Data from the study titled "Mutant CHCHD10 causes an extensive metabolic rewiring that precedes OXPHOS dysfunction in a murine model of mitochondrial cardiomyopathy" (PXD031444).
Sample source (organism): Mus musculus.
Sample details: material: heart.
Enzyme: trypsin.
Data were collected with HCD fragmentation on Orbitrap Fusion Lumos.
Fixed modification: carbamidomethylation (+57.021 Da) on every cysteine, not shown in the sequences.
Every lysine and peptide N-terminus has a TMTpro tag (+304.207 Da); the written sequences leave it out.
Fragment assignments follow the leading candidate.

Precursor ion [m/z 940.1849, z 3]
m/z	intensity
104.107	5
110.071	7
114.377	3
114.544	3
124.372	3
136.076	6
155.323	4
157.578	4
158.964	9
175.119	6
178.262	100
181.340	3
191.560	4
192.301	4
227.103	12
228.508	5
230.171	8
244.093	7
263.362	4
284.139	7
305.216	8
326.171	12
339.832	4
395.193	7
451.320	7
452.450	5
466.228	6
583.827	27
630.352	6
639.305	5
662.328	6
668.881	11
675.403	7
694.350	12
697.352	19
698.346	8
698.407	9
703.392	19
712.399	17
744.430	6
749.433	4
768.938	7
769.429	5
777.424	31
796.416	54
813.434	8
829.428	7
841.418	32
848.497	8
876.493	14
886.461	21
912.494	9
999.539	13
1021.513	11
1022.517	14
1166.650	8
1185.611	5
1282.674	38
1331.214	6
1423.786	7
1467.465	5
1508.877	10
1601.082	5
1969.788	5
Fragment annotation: 175.119 -> y1+ +R | 829.428 -> y7+ | 886.461 -> y8+ +G | 999.539 -> y9+ +L | 1185.611 -> y10+ +W | 1282.674 -> y11+ +P | 744.430 -> b4+ | 1166.650 -> b8+ | 583.827 -> b8++ | 668.881 -> b10++ +LG | 1423.786 -> b11+ +S | 712.399 -> b11++ | 768.938 -> b12++ +I | 703.392 -> b11-H2O++ | 326.171 -> internal-PLD | 110.071 -> imm. H | 305.216 -> intact tag
Match: RPGEPPLDLGSIPWLGHALEFGR
Match probability: 90%
Mods: only the fixed ones
Theoretical neutral mass: 2817.5251 Da
Bonds covered: 10 of 22
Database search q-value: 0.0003
Protein: Prostacyclin synthase (Ptgis, O35074)
Residues whose order the peaks leave open: R1-E4, P5-D8, L9-G10, H17-G22